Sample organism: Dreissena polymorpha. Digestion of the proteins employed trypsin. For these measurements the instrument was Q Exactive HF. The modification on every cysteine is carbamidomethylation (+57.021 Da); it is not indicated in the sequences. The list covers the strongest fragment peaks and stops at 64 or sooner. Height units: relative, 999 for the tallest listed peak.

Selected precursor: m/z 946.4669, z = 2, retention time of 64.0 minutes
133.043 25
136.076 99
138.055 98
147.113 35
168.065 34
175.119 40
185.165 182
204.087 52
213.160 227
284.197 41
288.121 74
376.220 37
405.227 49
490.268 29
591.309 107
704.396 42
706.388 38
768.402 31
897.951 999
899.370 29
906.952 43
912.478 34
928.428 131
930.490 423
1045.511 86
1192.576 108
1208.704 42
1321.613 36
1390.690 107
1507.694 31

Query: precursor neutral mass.
Using (m/z − 1.00728) × 2, the mass is 1890.919 Da.

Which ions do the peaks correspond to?
y9 (930.49), b2 (213.16), a2 (185.17), y11 (1192.58), y6 (591.31), y10 (1045.51), ATD internal (288.12), y7 (704.40), b3 (284.20), y4 (376.22), y12 (1321.61), y1 (147.11), y9-18 (912.48), y14 (1507.69), y5 (490.27)

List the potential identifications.
VIATDAEFDPELTNAGTK - high, 99%

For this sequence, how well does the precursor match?
We calculate m/z 946.4678, so the error is -1.0 ppm.

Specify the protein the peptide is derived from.
Thioredoxin-like protein 1 (DPMN_036376, A0A9D4RLV6), residues 7 to 24 (other genes whose proteins hold it: 1).

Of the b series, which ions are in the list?
b2 and b3.

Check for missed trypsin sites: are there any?
There are none.